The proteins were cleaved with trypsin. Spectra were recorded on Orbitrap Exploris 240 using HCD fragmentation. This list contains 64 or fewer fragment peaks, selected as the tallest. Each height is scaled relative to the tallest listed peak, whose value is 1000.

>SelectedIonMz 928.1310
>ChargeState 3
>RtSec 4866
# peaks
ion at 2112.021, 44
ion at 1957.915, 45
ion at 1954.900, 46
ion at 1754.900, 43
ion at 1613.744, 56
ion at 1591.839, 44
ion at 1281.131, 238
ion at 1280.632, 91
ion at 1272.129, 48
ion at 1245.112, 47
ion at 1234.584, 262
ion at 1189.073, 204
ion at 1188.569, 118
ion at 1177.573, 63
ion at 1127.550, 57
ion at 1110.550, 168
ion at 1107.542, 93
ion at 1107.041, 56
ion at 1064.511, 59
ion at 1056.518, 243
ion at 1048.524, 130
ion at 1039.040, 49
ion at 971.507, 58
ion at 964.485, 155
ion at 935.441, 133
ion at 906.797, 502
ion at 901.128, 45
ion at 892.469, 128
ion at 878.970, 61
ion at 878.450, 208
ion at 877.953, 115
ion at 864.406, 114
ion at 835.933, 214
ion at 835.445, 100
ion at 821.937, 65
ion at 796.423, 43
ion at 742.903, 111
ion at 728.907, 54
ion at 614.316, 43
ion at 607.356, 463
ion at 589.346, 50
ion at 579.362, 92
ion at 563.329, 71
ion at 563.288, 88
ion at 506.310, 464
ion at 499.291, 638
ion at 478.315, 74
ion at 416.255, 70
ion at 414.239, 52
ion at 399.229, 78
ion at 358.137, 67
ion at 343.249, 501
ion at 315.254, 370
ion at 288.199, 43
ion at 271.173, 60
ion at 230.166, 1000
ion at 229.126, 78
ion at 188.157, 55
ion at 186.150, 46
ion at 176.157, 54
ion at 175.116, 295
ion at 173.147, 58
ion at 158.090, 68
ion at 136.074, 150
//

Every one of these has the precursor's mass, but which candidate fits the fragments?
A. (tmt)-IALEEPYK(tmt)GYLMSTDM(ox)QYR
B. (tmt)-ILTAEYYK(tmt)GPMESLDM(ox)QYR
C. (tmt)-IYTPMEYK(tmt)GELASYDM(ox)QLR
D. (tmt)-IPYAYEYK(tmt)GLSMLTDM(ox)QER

C, namely (tmt)-IYTPMEYK(tmt)GELASYDM(ox)QLR.

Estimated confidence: very strong
Fragment matches: 136.07 (imm. Y), 158.09 (y1-NH3), 175.12 (y1), 230.17 (whole tag), 271.17 (y2-NH3), 288.20 (y2), 315.25 (a1), 343.25 (b1), 358.14 (int. PME), 399.23 (y3-NH3), 416.26 (y3), 478.32 (a2), 499.29 (y4-CH4SO), 506.31 (b2), 563.29 (y4), 579.36 (a3), 589.35 (b3-H2O), 607.36 (b3), 614.32 (y5-CH4SO), 742.90 (b8 2+), 835.45 (b5), 835.93 (b10 2+), 864.41 (y7-CH4SO), 878.45 (int. PMEYK(tmt)), 892.47 (b11 2+), 906.80 (parent-CH4SO 3+), 935.44 (y8-CH4SO), 964.49 (b6), 971.51 (b13 2+), 1048.52 (y9-CH4SO), 1110.55 (b15 2+), 1127.55 (b7), 1177.57 (y10-CH4SO), 1234.58 (y11-CH4SO), 1591.84 (y12-CH4SO), 1754.90 (y13-CH4SO), 2112.02 (y16-CH4SO)